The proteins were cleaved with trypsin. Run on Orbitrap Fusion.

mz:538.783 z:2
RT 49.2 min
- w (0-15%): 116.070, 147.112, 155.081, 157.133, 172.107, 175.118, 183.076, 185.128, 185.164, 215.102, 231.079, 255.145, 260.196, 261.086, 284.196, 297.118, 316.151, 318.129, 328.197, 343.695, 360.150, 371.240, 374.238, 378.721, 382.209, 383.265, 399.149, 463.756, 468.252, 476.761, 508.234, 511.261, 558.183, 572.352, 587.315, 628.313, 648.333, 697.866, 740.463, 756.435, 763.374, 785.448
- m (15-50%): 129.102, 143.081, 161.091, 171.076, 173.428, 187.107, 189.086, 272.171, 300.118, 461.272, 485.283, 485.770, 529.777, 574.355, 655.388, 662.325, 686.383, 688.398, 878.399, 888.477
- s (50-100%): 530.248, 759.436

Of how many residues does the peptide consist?
It has 10 residues.

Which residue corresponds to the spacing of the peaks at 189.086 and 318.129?
gap=129.043; residue=glutamate (E); residue mass=129.043

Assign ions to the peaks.
129.102 [y1-H2O]; 147.112 [y1]; 161.091 [a2]; 171.076 [b2-H2O]; 189.086 [b2]; 260.196 [y2]; 300.118 [b3-H2O]; 318.129 [b3]; 374.238 [y3]; 461.272 [y4]; 529.777 [p-H2O^2]; 574.355 [y5]; 688.398 [y6]; 759.436 [y7]; 888.477 [y8]

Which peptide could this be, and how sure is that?
STEANISNIK - 99%

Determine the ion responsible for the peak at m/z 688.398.
Identity of m/z 688.398: y6 - the last 6 residues (NISNIK), charge 1+.

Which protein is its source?
Leucine--tRNA ligase (leuS, A0ABV2FTY5, Enterocloster citroniae), residues 99 to 108; the same sequence is also encoded elsewhere (other genes: 1).